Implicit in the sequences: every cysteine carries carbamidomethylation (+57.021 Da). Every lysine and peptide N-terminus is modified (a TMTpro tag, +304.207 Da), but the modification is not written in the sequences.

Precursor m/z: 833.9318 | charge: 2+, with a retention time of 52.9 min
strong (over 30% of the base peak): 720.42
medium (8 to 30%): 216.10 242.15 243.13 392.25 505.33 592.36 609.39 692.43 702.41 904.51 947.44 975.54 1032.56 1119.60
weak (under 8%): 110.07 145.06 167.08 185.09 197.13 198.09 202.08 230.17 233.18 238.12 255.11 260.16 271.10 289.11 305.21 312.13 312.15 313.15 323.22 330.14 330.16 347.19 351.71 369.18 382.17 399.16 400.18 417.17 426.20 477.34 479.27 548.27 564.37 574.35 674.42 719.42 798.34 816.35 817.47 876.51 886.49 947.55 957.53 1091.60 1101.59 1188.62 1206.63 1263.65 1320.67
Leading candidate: SLSQPSAGSSGGSQL
Chance of being right: 0.99
Competing matches: none in contention
Elemental formula: C62[13C]7H116N18[15N]2O27
Theoretical neutral mass: 1665.8494 Da
Error: -0.2 ppm
Matched intensity: 85%
Protein match: Syntaphilin (Snph, B5DF41)
Residues: 490-504
Measured neutral mass: 1665.849 Da
Cleavage: one end was not made by the enzyme
Order not fixed by the main ion series: Q14-L15
Interpreted peaks: 145.06 is int. GS, 167.08 is int. PS-H2O, 185.09 is int. PS, 198.09 is int. SQ-H2O, 202.08 is int. SGG, 216.10 is int. SQ, 242.15 is y2-H2O, 243.13 is y2-NH3, 260.16 is y2, 289.11 is int. GSSG, 305.21 is cleaved tag, 313.15 is int. SQP, 330.14 is int. GGSQ, 330.16 is y3-NH3, 347.19 is y3, 392.25 is b1, 400.18 is int. SQPS, 477.34 is a2, 505.33 is b2, 548.27 is y6, 564.37 is a3, 574.35 is b3-H2O, 592.36 is b3, 692.43 is a4, 702.41 is b4-H2O, 720.42 is b4, 817.47 is b5, 876.51 is a6, 886.49 is b6-H2O, 904.51 is b6, 947.44 is y11, 947.55 is a7, 957.53 is b7-H2O, 975.54 is b7, 1032.56 is b8, 1091.60 is a9, 1101.59 is b9-H2O, 1119.60 is b9, 1188.62 is b10-H2O, 1206.63 is b10, 1263.65 is b11, 1320.67 is b12

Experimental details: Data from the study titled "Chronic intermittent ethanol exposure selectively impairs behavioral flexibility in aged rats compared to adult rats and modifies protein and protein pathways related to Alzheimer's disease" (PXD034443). Sample organism: Rattus norvegicus. Conditions of this sample: material: hippocampus; time: aged (70 weeks old at start); tmt mix: ethanol gavage and water gavage rats; fraction: 21. Enzymatic digestion was performed using trypsin. Instrument used: Q Exactive HF.